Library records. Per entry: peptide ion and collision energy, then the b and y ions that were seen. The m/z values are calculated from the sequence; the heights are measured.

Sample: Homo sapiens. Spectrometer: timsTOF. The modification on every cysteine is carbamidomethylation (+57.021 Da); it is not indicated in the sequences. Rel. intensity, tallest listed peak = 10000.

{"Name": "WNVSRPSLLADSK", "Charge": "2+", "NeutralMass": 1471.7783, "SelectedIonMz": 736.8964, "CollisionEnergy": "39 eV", "msms": [[1239.648, 6445, "b11"], [1172.663, 7998, "y11"], [1124.621, 2666, "b10"], [1053.584, 10000, "b9"], [986.563, 6558, "y9"], [940.500, 3555, "b8"], [830.462, 6445, "y8"], [827.416, 6333, "b7"], [646.377, 4443, "y6"], [643.331, 7334, "b5"], [533.293, 3667, "y5"], [420.209, 8110, "y4"], [349.172, 8110, "y3"], [301.130, 7554, "b2"], [234.145, 7446, "y2"]]}

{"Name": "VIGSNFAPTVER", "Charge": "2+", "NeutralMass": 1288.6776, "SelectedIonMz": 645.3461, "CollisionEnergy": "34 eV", "msms": [[1077.532, 6162, "y10"], [1020.511, 5654, "y9"], [933.479, 7881, "y8"], [819.436, 4243, "y7"], [672.367, 9800, "y6"], [601.330, 9292, "y5"], [471.256, 6265, "b5"], [304.162, 10000, "y2"], [270.181, 5557, "b3"]]}

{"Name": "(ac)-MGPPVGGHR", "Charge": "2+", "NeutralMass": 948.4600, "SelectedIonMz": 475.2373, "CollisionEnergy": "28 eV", "msms": [[776.416, 4097, "y8"], [719.395, 10000, "y7"], [638.297, 6748, "b7"], [622.342, 9697, "y6"], [525.289, 2350, "y5"], [524.254, 1868, "b5"], [426.221, 1506, "y4"], [369.199, 2590, "y3"], [328.133, 2410, "b3"], [312.178, 6807, "y2"]]}

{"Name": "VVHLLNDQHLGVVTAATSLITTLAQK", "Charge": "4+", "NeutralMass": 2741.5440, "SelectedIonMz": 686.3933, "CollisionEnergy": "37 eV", "msms": [[1325.732, 3972, "b12"], [1147.639, 5273, "y22^2"], [974.588, 3972, "y9"], [928.505, 4177, "b18^2"], [919.500, 5684, "b8"], [887.556, 4932, "y8"], [834.465, 4314, "b16^2"], [798.946, 6509, "b15^2"], [791.441, 5684, "b7"], [774.472, 10000, "y7"], [763.428, 3289, "b14^2"], [712.904, 7603, "b13^2"], [676.414, 4109, "b6"], [663.370, 4932, "b12^2"], [661.388, 8218, "y6"], [613.836, 5410, "b11^2"], [585.325, 4727, "b10^2"], [562.371, 5137, "b5"], [560.340, 1781, "y5"], [528.783, 6987, "b9^2"], [459.293, 3562, "y4"], [449.287, 4932, "b4"], [346.208, 3972, "y3"], [336.203, 4658, "b3"]]}

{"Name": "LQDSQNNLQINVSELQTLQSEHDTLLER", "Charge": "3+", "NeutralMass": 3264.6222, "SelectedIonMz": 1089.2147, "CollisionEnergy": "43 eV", "msms": [[1290.667, 2250, "y22^2"], [1177.103, 7124, "y20^2"], [1154.580, 4751, "b10"], [1056.532, 1875, "y18^2"], [999.511, 6748, "y17^2"], [913.437, 6875, "b8"], [906.460, 10000, "y15^2"], [800.353, 4500, "b7"], [686.310, 8999, "b6"], [572.267, 3501, "b5"]]}

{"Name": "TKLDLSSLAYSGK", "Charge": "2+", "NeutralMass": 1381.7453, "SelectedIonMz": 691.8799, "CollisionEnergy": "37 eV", "msms": [[1179.626, 1428, "b11"], [1153.610, 1559, "y11"], [1040.526, 3181, "y10"], [929.530, 3118, "b9"], [925.499, 1299, "y9"], [812.415, 4871, "y8"], [745.409, 4155, "b7"], [725.383, 7012, "y7"], [638.351, 10000, "y6"], [571.345, 1234, "b5"], [525.267, 4805, "y5"], [458.261, 6558, "b4"], [454.230, 6299, "y4"], [343.234, 2793, "b3"]]}

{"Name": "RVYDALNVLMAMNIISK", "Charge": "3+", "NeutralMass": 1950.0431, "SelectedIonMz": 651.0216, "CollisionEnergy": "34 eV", "msms": [[1020.558, 2360, "y9"], [931.500, 7642, "b8"], [832.431, 6294, "b7"], [776.433, 10000, "y7"], [705.396, 4158, "y6"], [605.304, 3372, "b5"], [574.356, 8989, "y5"]]}

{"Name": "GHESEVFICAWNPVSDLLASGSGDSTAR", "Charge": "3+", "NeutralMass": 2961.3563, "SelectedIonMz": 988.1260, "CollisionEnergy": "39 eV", "msms": [[1532.755, 1360, "y16"], [1430.616, 2881, "b12"], [1336.634, 2040, "y14"], [1316.573, 2681, "b11"], [1249.602, 360, "y13"], [1207.558, 360, "b23^2"], [1179.047, 2839, "b22^2"], [1135.531, 3120, "b21^2"], [1134.575, 2280, "y12"], [1130.494, 800, "b10"], [1107.020, 1479, "b20^2"], [1089.018, 2639, "y21^2"], [1063.504, 3240, "b19^2"], [1059.456, 2240, "b9"], [1032.476, 3159, "y20^2"], [1027.986, 3120, "b18^2"], [1021.491, 2520, "y11"], [971.444, 3921, "b17^2"], [916.942, 2080, "y18^2"], [914.902, 3960, "b16^2"], [908.407, 4600, "y10"], [899.426, 3120, "b8"], [837.370, 4919, "y9"], [823.903, 4241, "y17^2"], [786.342, 3279, "b7"], [766.881, 1920, "y16^2"], [750.338, 10000, "y8"], [715.812, 2681, "b12^2"], [693.316, 3000, "y7"], [639.273, 3159, "b6"], [606.284, 2681, "y6"], [567.791, 3120, "y12^2"], [565.750, 3640, "b10^2"], [549.263, 1440, "y5"], [540.205, 1880, "b5"], [450.217, 4199, "b8^2"], [434.236, 4241, "y4"]]}

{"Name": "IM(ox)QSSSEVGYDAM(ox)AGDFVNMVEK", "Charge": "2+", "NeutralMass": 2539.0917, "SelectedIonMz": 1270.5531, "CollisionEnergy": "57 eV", "msms": [[1605.692, 7295, "y14"], [1442.629, 1487, "y13"], [1327.602, 5137, "y12"], [1256.565, 3108, "y11"], [1109.530, 6216, "y10"], [1098.477, 2974, "b10"], [1038.492, 7705, "y9"], [878.392, 7026, "b8"], [866.444, 5269, "y7"], [719.376, 10000, "y6"], [620.307, 8379, "y5"], [506.264, 7568, "y4"], [476.217, 7974, "b4"]]}

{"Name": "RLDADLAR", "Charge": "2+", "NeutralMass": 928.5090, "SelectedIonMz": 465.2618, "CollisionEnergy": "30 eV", "msms": [[773.415, 4045, "y7"], [755.405, 2686, "b7"], [684.367, 5762, "b6"], [660.331, 7476, "y6"], [571.283, 9126, "b5"], [545.304, 7993, "y5"], [474.267, 2556, "y4"], [456.257, 4692, "b4"], [385.219, 5342, "b3"], [359.240, 10000, "y3"]]}

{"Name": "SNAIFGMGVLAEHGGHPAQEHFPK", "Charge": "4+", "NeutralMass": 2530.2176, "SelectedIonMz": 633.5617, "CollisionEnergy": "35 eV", "msms": [[1470.687, 3723, "y13"], [1341.645, 3870, "y12"], [1204.586, 3357, "y11"], [1147.564, 6787, "y10"], [1144.537, 2773, "b22^2"], [1090.543, 3503, "y9"], [1073.518, 7373, "y20^2"], [999.984, 4526, "y19^2"], [953.484, 2920, "y8"], [905.953, 4963, "y17^2"], [877.424, 3940, "b9"], [856.431, 4307, "y7"], [827.908, 5327, "y15^2"], [785.394, 6060, "y6"], [771.366, 6279, "y14^2"], [735.847, 6206, "y13^2"], [692.838, 4233, "b14^2"], [671.326, 3796, "y12^2"], [657.336, 5400, "y5"], [602.797, 6206, "y11^2"], [533.272, 1606, "b5"], [528.293, 2773, "y4"], [477.246, 10000, "y8^2"], [391.234, 8174, "y3"], [273.119, 4890, "b3"], [244.166, 7153, "y2"], [202.082, 9707, "b2"]]}

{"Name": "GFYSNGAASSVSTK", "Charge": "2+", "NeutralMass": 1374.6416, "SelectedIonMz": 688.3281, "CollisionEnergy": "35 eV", "msms": [[855.363, 2069, "b9"], [807.421, 4397, "y9"], [750.399, 6895, "y8"], [679.362, 2241, "y7"], [626.257, 4568, "b6"], [608.325, 5088, "y6"], [521.293, 6553, "y5"], [434.261, 6636, "y4"], [335.193, 10000, "y3"]]}